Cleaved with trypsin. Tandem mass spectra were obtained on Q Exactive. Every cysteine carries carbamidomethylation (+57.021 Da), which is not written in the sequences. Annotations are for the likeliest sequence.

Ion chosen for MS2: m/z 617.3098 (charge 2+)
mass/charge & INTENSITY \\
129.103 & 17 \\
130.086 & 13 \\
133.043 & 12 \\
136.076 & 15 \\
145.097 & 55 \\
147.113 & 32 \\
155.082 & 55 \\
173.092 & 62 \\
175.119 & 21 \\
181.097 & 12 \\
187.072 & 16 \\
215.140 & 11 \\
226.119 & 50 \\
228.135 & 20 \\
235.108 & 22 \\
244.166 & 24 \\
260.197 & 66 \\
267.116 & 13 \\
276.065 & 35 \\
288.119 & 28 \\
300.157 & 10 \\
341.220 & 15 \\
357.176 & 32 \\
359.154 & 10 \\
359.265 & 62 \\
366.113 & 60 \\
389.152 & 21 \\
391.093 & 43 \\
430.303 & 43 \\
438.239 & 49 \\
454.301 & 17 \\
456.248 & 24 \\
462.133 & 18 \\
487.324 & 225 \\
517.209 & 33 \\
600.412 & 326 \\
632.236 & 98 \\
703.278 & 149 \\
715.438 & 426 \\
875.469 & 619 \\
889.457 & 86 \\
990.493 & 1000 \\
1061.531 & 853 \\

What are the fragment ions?
ion	m/z
y_1	147.113
y_2	260.197
y_3	359.265
y_4	430.303
y_5	487.324
y_6	600.412
y_7	715.438
y_8	875.469
y_8^2+	438.239
y_9	990.493
y_10	1061.531
b_2	173.092
b_4	359.154
y_1-H2O	129.103
y_1-NH3	130.086
b_2-H2O	155.082
b_3-H2O	226.119
a_2	145.097
AD internal	187.072
GAV internal	228.135
DC internal	276.065
TAD internal	288.119
LGAV internal	341.220
DLGA internal	357.176
CDL internal	389.152
DCD internal	391.093
ADCD internal	462.133
Imm-C(cam)	133.043

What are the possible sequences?
ATADCDLGAVLK - very strong, 99%